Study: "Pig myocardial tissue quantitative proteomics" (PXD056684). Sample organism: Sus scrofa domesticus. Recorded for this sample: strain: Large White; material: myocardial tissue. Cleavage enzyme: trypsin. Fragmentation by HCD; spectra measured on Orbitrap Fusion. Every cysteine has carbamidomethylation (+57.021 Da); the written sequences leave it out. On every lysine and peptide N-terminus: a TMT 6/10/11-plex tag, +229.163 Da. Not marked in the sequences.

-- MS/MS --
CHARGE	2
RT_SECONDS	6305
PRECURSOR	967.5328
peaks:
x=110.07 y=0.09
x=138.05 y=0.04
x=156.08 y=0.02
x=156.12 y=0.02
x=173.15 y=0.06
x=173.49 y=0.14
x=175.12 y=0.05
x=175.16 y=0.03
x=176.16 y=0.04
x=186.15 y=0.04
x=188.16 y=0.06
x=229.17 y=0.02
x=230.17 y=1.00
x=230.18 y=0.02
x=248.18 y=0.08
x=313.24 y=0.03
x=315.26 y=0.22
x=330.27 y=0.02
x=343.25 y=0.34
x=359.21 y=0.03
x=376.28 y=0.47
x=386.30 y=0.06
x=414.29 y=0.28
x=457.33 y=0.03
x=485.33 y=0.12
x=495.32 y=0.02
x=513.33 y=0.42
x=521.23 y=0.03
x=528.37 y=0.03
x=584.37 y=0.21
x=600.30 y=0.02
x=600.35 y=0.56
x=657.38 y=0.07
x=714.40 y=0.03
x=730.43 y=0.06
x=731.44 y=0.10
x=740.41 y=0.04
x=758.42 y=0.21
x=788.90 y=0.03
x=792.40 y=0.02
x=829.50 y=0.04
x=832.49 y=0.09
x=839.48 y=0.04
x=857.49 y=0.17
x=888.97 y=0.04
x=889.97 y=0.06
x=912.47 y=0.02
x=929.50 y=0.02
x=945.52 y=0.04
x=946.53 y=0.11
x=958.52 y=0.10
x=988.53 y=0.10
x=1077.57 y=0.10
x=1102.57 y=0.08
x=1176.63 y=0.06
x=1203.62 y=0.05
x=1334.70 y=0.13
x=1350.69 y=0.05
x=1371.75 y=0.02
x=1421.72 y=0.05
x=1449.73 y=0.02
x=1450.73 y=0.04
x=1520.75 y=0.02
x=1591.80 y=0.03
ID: LAADGTVMNTFAHK (99%)
PTMs: only the fixed ones | Elemental formula: C80[13C]8H142N20[15N]2O24S | Intensity explained: 84% | Cleavages seen: 13 of 13 | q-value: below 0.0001 | Measured neutral mass: 1933.051 Da
Peak labels: 110.07 immonium H, 230.17 cleaved tag, 315.26 a1, 343.25 b1, 376.28 y1, 386.30 a2, 414.29 b2, 457.33 a3, 485.33 b3, 495.32 y2-H2O, 513.33 y2, 584.37 y3, 600.35 b4, 657.38 b5, 730.43 a6, 731.44 y4, 740.41 b6-H2O, 758.42 b6, 829.50 a7, 832.49 y5, 839.48 b7-H2O, 857.49 b7, 929.50 y6-NH3, 946.53 y6, 958.52 precursor-H2O 2+, 988.53 b8, 1077.57 y7, 1102.57 b9, 1176.63 y8, 1203.62 b10, 1334.70 y10, 1350.69 b11, 1421.72 b12, 1449.73 y11, 1450.73 y11 isotope, 1520.75 y12, 1591.80 y13